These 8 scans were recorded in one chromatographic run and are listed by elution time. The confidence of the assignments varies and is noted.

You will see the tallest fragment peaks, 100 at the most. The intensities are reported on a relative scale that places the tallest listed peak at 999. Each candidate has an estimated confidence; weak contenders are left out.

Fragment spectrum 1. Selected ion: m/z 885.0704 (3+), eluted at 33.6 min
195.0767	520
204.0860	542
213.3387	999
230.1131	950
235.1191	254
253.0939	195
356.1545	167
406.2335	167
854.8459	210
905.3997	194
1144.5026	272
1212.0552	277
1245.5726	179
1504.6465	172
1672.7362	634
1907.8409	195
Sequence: TQGAVIC(+57.02)PHPAM(+15.99)QTTSC(+57.02)TSTTSTAK isolated at M+1
P(correct): 0.40
Could also be: TQGAVIC(+57.02)P(+15.99)HPAMQTTSC(+57.02)TSTTSTAK isolated at M+1 (confidence 0.10); none of these (confidence 0.50)
The peaks do not settle the modification site.
Fragment matches (best match): b(2) 230.1131; y(4) 406.2335; y(11) 1144.5026; y(23)++ 1212.0552; y(12) 1245.5726

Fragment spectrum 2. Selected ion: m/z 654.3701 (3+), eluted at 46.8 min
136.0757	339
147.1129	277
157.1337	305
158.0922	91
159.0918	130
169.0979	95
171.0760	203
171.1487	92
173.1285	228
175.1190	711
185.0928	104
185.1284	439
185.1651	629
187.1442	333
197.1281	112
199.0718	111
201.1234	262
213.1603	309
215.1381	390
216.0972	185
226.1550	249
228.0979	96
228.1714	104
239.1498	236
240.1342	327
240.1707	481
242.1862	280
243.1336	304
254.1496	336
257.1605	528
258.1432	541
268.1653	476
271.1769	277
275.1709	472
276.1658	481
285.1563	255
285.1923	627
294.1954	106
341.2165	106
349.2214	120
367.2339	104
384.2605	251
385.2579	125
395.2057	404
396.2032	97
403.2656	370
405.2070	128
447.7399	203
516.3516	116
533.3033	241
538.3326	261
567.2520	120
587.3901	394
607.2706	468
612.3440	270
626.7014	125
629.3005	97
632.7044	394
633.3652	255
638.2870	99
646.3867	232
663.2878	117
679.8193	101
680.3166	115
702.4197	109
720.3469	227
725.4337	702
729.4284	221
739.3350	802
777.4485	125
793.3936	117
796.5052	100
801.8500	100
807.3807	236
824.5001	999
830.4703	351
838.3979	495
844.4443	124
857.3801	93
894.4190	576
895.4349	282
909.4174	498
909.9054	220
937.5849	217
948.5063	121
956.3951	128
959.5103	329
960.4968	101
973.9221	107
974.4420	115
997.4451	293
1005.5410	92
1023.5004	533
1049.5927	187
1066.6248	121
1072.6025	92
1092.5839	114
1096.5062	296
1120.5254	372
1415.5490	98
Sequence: VLRNELVIETM(+15.99)LKETR isolated at M+1
P(correct): 0.99
Could also be: none
Monoisotopic mass: 1959.0823 Da; Backbone bonds with an ion: 11 of 15; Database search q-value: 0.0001
Fragment matches: y(1)-NH3 158.0922; y(1) 175.1190; a(2) 185.1651; b(2) 213.1603; y(2) 276.1658; y(3) 405.2070; y(7)++ 447.7399; y(4) 533.3033; b(5) 612.3440; parent-CH4SO+++ 632.7044; y(5) 646.3867; b(6) 725.4337; y(6)-CH4SO 729.4284; a(7) 796.5052; b(7) 824.5001; y(7)-CH4SO 830.4703; b(8) 937.5849; y(8)-CH4SO 959.5103; y(8) 1023.5004; b(9)-NH3 1049.5927; b(9) 1066.6248; y(9)-CH4SO 1072.6025

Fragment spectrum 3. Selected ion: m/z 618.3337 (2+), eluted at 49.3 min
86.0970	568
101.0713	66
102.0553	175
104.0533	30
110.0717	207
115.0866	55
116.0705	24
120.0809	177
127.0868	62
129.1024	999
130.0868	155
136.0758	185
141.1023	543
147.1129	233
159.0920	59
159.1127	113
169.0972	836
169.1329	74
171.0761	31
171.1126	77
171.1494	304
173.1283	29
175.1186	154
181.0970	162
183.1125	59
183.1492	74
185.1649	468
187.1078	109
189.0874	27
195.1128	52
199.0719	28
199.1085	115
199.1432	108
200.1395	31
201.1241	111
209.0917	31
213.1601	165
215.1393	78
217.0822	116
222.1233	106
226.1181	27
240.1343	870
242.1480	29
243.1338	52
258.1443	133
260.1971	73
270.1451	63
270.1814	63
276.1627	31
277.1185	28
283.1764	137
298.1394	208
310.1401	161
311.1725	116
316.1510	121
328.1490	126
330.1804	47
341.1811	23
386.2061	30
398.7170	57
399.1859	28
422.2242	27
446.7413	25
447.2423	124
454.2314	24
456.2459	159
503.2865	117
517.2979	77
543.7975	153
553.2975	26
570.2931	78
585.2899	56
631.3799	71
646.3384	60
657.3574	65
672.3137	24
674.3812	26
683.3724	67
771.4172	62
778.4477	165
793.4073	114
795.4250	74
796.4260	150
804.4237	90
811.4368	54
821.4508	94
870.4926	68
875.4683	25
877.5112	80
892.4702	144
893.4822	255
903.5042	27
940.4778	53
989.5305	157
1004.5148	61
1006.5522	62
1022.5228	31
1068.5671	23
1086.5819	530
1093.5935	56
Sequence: VSEVFK(+43.01)DQLK
P(correct): 0.90
Could also be: none
Monoisotopic mass: 1234.6558 Da; Mass error: -2.3 ppm; Backbone bonds with an ion: 7 of 9; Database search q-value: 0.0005; Protein match: Alpha-1,4 glucan phosphorylase (DPMN_089197, A0A9D4KVI1); Position in protein: 707-716
Fragment matches: immonium L/I 86.0970; immonium Q 101.0713; immonium E 102.0553; immonium F 120.0809; y(1)-H2O 129.1024; y(1)-NH3 130.0868; y(1) 147.1129; a(2) 159.1127; b(2)-H2O 169.0972; b(2) 187.1078; y(2) 260.1971; b(3)-H2O 298.1394; b(3) 316.1510; y(4) 503.2865; y(5)-NH3 657.3574; y(5) 674.3812; y(6)-NH3 804.4237; y(6) 821.4508

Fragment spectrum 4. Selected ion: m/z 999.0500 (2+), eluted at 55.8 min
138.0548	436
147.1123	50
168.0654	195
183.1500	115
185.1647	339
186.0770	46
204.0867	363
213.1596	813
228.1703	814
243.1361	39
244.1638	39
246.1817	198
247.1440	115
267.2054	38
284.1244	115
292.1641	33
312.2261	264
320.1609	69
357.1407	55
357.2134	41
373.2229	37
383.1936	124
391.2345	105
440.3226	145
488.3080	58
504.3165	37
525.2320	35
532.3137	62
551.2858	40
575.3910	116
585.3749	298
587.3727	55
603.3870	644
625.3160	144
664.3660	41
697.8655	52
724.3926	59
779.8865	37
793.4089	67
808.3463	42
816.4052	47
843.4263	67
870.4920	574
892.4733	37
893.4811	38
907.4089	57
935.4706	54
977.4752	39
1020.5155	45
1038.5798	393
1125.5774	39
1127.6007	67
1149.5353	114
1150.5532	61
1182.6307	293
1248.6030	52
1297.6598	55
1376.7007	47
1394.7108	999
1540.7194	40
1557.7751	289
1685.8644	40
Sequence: VIVKYPDGSPAPGEVIEVK
P(correct): 0.75
Could also be: none of these (confidence 0.25)
Fragment matches: y(1) 147.1123; a(2) 185.1647; b(2) 213.1596; y(2)-H2O 228.1703; y(2) 246.1817; internal PGE 284.1244; internal KY 292.1641; b(3) 312.2261; internal PDGS 357.1407; y(3)-H2O 357.2134; internal PGEV 383.1936; internal VKY 391.2345; b(4) 440.3226; y(4) 488.3080; internal IVKY 504.3165; internal PDGSPA 525.2320; a(5) 575.3910; b(5)-H2O 585.3749; y(5) 587.3727; b(5) 603.3870; internal PGEVIE 625.3160; y(14)++ 697.8655; y(16)++ 843.4263; y(8) 870.4920; y(10) 1038.5798; b(11) 1127.6007; y(12) 1182.6307; y(13) 1297.6598; y(14)-H2O 1376.7007; y(14) 1394.7108; y(15) 1557.7751; y(16) 1685.8644

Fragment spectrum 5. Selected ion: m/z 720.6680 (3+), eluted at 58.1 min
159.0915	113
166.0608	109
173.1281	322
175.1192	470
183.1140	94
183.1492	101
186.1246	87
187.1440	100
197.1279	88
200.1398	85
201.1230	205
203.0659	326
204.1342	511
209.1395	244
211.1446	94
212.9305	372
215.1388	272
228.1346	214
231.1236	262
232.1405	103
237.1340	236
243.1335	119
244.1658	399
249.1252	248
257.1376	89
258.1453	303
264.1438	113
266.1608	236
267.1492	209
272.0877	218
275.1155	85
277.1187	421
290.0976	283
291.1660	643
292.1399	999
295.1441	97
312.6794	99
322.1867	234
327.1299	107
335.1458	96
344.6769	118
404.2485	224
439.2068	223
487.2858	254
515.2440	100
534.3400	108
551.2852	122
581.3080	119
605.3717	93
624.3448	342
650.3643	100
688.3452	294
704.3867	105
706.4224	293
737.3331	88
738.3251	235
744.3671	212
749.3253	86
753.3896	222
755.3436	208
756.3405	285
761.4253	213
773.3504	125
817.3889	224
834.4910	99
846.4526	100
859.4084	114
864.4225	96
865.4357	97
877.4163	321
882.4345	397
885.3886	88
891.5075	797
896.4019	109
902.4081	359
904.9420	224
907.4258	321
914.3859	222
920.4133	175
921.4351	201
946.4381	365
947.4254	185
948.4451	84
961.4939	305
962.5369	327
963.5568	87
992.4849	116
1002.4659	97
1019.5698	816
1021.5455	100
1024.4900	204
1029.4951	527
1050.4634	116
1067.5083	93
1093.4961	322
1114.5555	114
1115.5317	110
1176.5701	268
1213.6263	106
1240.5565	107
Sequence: K(+43.01)HFETSFFFEEHM(+15.99)ISGK
P(correct): 0.45
Could also be: (+43.01)-KHFETSFFFEEHM(+15.99)ISGK (confidence 0.35); none of these (confidence 0.20)
The peaks do not settle the modification site.
Fragment matches (best match): y(2)-H2O 186.1246; y(2) 204.1342; internal ISG 258.1453; y(3) 291.1660; b(2)-NH3 292.1399; y(6)++ 344.6769; y(4) 404.2485; b(3)-NH3 439.2068; y(5)-CH4SO 487.2858; y(5) 551.2852; y(6)-CH4SO 624.3448; y(6) 688.3452; y(7)-CH4SO 753.3896; b(6)-H2O 755.3436; b(6)-NH3 756.3405; b(6) 773.3504; y(7) 817.3889; y(8)-CH4SO 882.4345; b(7)-H2O 902.4081; b(7) 920.4133; y(8) 946.4381; y(9)-CH4SO 1029.4951; b(8)-NH3 1050.4634; b(8) 1067.5083; y(9) 1093.4961; y(10)-CH4SO 1176.5701; y(10) 1240.5565

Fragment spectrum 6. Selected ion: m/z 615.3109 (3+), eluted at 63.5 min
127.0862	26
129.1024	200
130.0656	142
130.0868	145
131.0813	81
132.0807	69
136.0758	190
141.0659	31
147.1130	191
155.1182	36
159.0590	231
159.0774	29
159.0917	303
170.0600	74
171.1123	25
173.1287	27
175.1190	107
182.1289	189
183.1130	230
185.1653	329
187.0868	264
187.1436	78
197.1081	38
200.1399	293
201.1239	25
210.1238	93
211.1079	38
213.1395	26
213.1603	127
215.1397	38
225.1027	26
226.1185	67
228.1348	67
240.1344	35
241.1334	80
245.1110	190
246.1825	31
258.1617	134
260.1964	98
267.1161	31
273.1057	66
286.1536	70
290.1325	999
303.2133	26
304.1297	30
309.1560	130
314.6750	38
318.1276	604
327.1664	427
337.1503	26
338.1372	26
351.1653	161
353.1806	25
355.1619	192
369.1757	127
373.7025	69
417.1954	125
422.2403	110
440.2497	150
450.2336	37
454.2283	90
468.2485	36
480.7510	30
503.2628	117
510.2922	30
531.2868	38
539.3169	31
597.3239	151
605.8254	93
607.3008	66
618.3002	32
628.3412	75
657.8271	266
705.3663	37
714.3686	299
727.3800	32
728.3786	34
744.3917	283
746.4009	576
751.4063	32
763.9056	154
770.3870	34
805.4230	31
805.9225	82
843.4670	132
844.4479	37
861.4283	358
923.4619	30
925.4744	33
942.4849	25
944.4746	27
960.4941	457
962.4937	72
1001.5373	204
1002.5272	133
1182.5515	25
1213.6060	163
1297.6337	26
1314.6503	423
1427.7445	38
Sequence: MWVLTN(-17.03)GVVDSRPC(+57.02)VK
P(correct): 0.70
Could also be: none of these (confidence 0.30)
Fragment matches: y(1)-H2O 129.1024; y(1)-NH3 130.0868; y(1) 147.1130; immonium W 159.0917; internal VL-CO 185.1653; internal LT-CO 187.1436; internal VL 213.1603; internal LT 215.1397; y(2) 246.1825; internal WV-CO 258.1617; internal WV 286.1536; a(2) 290.1325; b(2) 318.1276; internal N(-17.03)GVV 353.1806; internal TN(-17.03)GV 355.1619; internal LTN(-17.03)G 369.1757; y(6)++ 373.7025; b(3) 417.1954; y(8)++ 480.7510; y(4) 503.2628; y(11)++ 607.3008; y(12)++ 657.8271; y(13)-H2O++ 705.3663; y(13)++ 714.3686; y(6) 746.4009; y(14)++ 763.9056; y(7) 861.4283; y(8)-H2O 942.4849; y(8) 960.4941; y(11) 1213.6060; y(12)-NH3 1297.6337; y(12) 1314.6503; y(13) 1427.7445

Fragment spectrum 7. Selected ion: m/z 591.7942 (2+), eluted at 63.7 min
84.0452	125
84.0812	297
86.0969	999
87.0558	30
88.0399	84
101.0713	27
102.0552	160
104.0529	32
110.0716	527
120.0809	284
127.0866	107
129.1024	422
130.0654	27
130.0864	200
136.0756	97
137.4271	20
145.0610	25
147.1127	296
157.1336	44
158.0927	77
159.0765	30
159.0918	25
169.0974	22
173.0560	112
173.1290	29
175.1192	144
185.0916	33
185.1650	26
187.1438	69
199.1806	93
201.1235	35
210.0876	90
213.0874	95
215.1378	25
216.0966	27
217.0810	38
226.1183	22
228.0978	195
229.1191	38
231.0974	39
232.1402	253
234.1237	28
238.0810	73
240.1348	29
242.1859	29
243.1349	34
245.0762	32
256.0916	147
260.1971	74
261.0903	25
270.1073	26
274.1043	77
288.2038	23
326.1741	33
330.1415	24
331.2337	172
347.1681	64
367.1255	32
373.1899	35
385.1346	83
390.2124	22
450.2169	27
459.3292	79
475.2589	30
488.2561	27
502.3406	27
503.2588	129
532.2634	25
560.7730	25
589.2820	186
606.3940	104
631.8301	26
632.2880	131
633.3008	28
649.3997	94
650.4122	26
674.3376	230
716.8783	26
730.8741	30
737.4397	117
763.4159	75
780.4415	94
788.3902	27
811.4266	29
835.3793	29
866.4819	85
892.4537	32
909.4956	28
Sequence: DGTEMFK(+43.01)ALK
P(correct): 0.80
Could also be: none of these (confidence 0.20)
Fragment matches: immonium E-H2O 84.0452; immonium K-NH3 84.0812; immonium L/I 86.0969; a(1) 88.0399; immonium E 102.0552; immonium M 104.0529; immonium F 120.0809; y(1)-H2O 129.1024; y(1)-NH3 130.0864; a(2) 145.0610; y(1) 147.1127; b(2) 173.0560; y(2)-H2O 242.1859; b(3)-H2O 256.0916; y(2) 260.1971; b(3) 274.1043; y(3) 331.2337; b(4)-H2O 385.1346; internal FK(+43.01)A 390.2124; internal MFK(+43.01) 450.2169; y(4) 502.3406; y(5) 649.3997; y(6)-NH3 763.4159; y(6) 780.4415; y(7)-NH3 892.4537; y(7) 909.4956

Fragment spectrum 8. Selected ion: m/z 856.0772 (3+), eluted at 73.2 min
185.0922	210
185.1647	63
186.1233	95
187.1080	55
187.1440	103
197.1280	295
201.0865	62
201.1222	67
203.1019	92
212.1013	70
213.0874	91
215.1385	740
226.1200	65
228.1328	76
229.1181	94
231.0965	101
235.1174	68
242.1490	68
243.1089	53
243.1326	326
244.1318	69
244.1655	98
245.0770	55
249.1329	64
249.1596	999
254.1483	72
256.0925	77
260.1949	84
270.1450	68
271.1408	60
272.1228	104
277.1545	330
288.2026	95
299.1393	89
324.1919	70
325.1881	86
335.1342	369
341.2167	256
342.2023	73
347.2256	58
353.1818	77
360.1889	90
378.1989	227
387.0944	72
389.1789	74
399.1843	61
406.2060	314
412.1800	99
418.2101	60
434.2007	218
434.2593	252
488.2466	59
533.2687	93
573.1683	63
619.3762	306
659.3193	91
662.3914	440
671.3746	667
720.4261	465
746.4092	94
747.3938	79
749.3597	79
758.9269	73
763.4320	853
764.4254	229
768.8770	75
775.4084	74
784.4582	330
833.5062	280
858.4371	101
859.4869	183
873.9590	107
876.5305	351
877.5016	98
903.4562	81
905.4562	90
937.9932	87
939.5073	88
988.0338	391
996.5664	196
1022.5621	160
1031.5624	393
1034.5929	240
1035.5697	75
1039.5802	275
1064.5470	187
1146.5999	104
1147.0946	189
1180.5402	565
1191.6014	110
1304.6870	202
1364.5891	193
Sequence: YGNVVELQC(+57.02)DEGYYLTGK(+43.01)SSLK
P(correct): 0.80
Could also be: none of these (confidence 0.20)
Fragment matches: y(2) 260.1949; internal GNV 271.1408; internal VEL-H2O 324.1919; b(3) 335.1342; internal VEL 342.2023; y(3) 347.2256; internal YLT-H2O 360.1889; internal YLT 378.1989; a(4) 406.2060; b(4) 434.2007; y(4) 434.2593; b(5) 533.2687; y(6) 662.3914; y(7)-NH3 746.4092; y(7) 763.4320; b(7) 775.4084; y(8)-NH3 859.4869; y(8) 876.5305; b(8) 903.4562; y(9)-NH3 1022.5621; y(9) 1039.5802; b(12) 1364.5891

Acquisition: Taxonomy: Dreissena polymorpha. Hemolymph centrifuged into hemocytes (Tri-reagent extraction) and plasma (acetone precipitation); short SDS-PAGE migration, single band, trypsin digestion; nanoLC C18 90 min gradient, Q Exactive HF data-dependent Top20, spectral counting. enzyme=trypsin. Mass spectrometer used: Q Exactive HF.